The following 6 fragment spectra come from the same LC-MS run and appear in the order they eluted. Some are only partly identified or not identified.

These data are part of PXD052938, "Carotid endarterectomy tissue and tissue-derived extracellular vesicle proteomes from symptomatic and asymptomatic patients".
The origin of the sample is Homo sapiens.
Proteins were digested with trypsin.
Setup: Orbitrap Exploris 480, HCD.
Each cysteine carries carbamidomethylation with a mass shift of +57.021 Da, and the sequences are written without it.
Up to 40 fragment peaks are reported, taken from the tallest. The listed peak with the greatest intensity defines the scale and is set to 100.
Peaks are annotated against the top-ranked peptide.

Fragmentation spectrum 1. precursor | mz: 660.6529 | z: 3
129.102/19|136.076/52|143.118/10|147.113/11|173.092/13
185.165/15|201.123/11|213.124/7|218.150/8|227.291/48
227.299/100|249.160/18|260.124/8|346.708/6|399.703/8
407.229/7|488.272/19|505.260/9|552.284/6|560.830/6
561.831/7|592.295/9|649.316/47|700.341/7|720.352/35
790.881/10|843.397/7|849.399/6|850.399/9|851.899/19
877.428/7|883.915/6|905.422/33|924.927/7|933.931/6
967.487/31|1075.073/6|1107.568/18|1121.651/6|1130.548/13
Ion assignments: y1 = 147.113 | y2 = 218.150 | y5 = 505.260 | y6 = 592.295 | y7 = 649.316 | y8 = 720.352 | y9 = 849.399 | y15²⁺ = 851.899 | b7 = 967.487 | b8 = 1130.548 | y1-H2O = 129.102 | y2-NH3 = 201.123 | y16-NH3²⁺ = 924.927 | a2 = 249.160 | Imm-Y = 136.076 | y9+i = 850.399
Possible peptides: {"IYYRELEYEAGSGTEAK with an M+1 precursor": "confident"}

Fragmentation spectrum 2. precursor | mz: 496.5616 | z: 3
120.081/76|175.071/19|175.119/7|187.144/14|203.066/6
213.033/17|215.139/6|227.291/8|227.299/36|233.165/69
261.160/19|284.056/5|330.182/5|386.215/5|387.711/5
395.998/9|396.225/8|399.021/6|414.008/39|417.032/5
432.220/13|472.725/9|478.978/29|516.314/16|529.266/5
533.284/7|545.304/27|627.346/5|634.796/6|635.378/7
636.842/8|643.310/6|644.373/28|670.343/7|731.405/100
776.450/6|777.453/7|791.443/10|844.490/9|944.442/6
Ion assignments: none
Possible peptides: unassigned

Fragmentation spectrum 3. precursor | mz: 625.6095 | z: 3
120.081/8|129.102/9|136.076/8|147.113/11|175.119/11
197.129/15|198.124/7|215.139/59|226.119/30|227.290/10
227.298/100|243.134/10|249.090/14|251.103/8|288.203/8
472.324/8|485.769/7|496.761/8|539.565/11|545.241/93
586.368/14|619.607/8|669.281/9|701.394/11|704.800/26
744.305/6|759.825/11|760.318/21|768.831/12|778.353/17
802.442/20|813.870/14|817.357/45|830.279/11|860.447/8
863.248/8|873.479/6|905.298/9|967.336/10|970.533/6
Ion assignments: y1 = 175.119 | y2 = 288.203 | y4 = 472.324 | y5 = 586.368 | y6 = 701.394 | y7 = 802.442 | y8 = 873.479 | y9 = 970.533 | y9²⁺ = 485.769 | y14²⁺ = 778.353 | y15²⁺ = 813.870 | b2 = 249.090 | b8 = 905.298 | parent-H2O³⁺ = 619.607 | Imm-F = 120.081
Possible peptides: {"M[Oxidation]TAFDADDPATDNALLR with a sodium ion in place of a proton (+21.982 Da) (unlocalised)": "fairly confident"}

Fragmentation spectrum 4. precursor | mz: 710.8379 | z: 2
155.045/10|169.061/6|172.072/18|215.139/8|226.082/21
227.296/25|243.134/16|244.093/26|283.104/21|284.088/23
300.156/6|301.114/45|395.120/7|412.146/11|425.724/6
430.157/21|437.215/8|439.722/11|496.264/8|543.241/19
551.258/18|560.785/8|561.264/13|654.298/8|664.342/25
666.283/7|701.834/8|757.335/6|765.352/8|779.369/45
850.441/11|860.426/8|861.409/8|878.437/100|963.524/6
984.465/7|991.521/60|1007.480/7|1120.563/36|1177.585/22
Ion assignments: none
Possible peptides: unidentified

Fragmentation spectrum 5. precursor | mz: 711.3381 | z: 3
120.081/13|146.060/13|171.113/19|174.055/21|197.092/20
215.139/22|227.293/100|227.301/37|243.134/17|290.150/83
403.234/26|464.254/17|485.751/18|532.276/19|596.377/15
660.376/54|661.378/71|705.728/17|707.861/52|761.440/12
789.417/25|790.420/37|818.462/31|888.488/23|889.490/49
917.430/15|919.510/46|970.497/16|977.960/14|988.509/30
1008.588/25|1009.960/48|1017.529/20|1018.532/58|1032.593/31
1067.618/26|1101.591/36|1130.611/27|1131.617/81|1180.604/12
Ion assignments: y10 = 1180.604 | y12²⁺ = 707.861 | y18²⁺ = 1009.960 | b2 = 171.113 | y18-CH4SO²⁺ = 977.960 | Imm-F = 120.081
Possible peptides: {"IGESDTDPHFQDALM[Oxidation]QLAK": "tentative", "IGESDTDP[Oxidation]HFQDALMQLAK": "doubtful"}
The doubt is over which residue is modified.

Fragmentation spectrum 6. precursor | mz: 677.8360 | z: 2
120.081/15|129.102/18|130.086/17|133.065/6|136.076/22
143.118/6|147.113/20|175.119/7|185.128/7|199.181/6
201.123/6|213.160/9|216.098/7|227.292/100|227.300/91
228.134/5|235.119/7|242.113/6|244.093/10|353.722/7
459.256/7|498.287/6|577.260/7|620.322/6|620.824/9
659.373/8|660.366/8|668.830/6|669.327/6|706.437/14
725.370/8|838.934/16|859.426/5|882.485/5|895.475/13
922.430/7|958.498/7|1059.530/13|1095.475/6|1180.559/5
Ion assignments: y1 = 147.113 | y6 = 882.485 | y7²⁺ = 498.287 | y9²⁺ = 620.322 | b8 = 1095.475 | y1-H2O = 129.102 | y1-NH3 = 130.086 | parent-H2O²⁺ = 668.830 | parent-NH3²⁺ = 669.327 | Imm-F = 120.081 | y9²⁺+i = 620.824
Possible peptides: {"DEDLFREW[Trp->Kynurenin]LK": "leaning"}